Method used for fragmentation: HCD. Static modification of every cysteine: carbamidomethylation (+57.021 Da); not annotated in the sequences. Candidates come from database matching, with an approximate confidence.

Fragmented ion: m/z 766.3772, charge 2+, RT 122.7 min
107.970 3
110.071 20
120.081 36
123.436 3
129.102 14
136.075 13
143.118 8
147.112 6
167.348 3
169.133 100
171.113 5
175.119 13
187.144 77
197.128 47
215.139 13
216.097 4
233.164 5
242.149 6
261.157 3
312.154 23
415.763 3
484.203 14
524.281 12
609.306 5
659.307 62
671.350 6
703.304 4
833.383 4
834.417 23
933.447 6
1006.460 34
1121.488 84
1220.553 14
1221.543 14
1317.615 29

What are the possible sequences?
TIPVDGDYFTFTR [high, 99%]

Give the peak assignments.
| m/z | ion |
|---|---|
| 175.119 | y1 |
| 524.281 | y4 |
| 671.350 | y5 |
| 834.417 | y6 |
| 1006.460 | y8 |
| 1121.488 | y9 |
| 1220.553 | y10 |
| 1317.615 | y11 |
| 659.307 | y11(2+) |
| 215.139 | b2 |
| 197.128 | b2-18 |
| 187.144 | a2 |
| 312.154 | internal PVD |
| 484.203 | internal PVDGD |
| 120.081 | imm. F |
| 136.075 | imm. Y |

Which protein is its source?
Retinal dehydrogenase 2 (ALDH1A2, O94788), residues 161 to 173.

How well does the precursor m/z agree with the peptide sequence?
Calc. m/z 766.3750, error +2.9 ppm.